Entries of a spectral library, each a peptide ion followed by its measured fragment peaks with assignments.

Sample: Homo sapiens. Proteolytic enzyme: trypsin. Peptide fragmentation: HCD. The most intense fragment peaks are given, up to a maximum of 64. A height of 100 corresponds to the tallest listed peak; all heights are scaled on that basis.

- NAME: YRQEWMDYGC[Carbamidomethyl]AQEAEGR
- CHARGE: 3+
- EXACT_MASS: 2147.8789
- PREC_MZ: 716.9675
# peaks
127.086  25
129.102  21
133.043  28 = imm. C(cam)
136.076  96 = imm. Y
147.113  17
155.081  17
159.092  29 = imm. W
175.119  41 = y(1)
183.149  42
199.108  20
200.103  13 = AQ internal
211.144  17
227.103  33
232.140  62 = y(2)
233.128  12
244.165  24
251.102  25
261.123  11
290.114  10
303.145  13 = b(2)-NH3
342.202  15
356.145  28
361.182  19 = y(3)
368.181  12
382.179  10 = b(5)^2
404.213  10
426.719  18
427.181  15
432.219  50 = y(4)
496.202  11 = b(7)-H2O^2
514.214  17
529.306  16
547.299  16
561.262  69 = y(5)
577.272  48 = b(4)
595.824  50
600.336  17
646.977  16
671.304  13 = y(6)-H2O
672.294  25 = y(6)-NH3
679.328  34
689.321  74 = y(6)
713.359  31
735.346  12
760.357  90 = y(7)
763.352  35 = b(5)
852.430  44
871.369  14
894.391  33 = b(6)
920.386  21 = y(8)
939.496  12
967.436  23
970.435  15
977.389  52
1009.396  100
1009.499  12
1066.502  32
1093.561  33
1140.440  11
1172.451  13
1184.509  12
1229.466  22
1255.462  18
1425.659  33
END
Match confidence: very high, 99%

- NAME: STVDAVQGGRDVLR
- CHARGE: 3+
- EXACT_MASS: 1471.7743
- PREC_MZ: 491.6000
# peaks
101.071  13 = imm. Q
102.056  10
110.072  37
112.087  9 = imm. R-NH3
115.087  13
116.071  56
120.081  66
129.102  70
136.076  24
143.082  35
143.118  22
147.113  11
155.118  8
158.092  21 = y(1)-NH3
159.076  9
161.092  33 = a(2)
171.077  20 = b(2)-H2O
171.113  15
173.129  58
175.119  100 = y(1)
177.102  35
183.113  9
183.149  14
187.071  8
187.108  9
189.087  30 = b(2)
201.124  18
215.102  14
215.138  10
226.119  11
240.135  11
258.145  8
269.124  8
286.139  19 = VDA internal
290.146  9
360.199  8
366.699  24
387.272  27 = y(3)
412.212  23
419.190  21
450.754  7 = y(8)^2
493.250  16
497.261  10
500.290  19 = y(9)^2
518.255  18
535.807  82 = y(10)^2
589.295  12
592.322  11
593.321  81 = y(11)^2
598.303  25
616.825  11
642.855  46 = y(12)^2
646.313  10
712.404  7
726.370  7
755.416  27 = y(7)-NH3
761.352  18
762.367  7
799.366  10
823.418  25
866.443  8
883.480  15 = y(8)-NH3
898.430  9
971.489  7 = b(10)
END
Match confidence: very high, 99%

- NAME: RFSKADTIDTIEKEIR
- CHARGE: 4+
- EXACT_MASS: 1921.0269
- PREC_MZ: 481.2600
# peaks
101.071  9
102.055  11 = imm. E
103.055  7
110.072  30
112.087  4 = imm. R-NH3
113.071  4
120.081  100 = imm. F
129.102  88
130.065  8
130.086  13
136.076  34
141.065  8
141.102  4
143.118  11
147.113  21
157.133  10
158.093  14 = y(1)-NH3
159.092  8
165.102  10
173.128  18
175.119  39 = y(1)
183.112  5
183.149  7
185.129  9
185.164  7
187.144  34
197.128  4
199.072  4
200.138  4
201.123  9
215.139  17
223.063  10
225.042  4
226.118  4
240.134  10
244.165  12
260.197  4
272.172  4
274.188  4
286.669  8 = b(5)-H2O^2
288.202  27 = y(2)
299.061  10
300.062  12
301.058  8
356.070  8
357.067  4
387.270  4
391.213  4 = b(3)
394.706  10 = b(7)-H2O^2
408.233  8
417.247  18 = y(3)
451.249  4 = b(8)-H2O^2
458.242  4
502.270  4 = y(8)^2
518.266  9
529.287  10
545.347  23 = y(4)
571.393  5
656.369  4 = y(5)-H2O
674.381  34 = y(5)
686.420  21
705.360  10 = b(6)
888.505  8 = y(7)
1003.540  9 = y(8)
END
Match confidence: high, 90%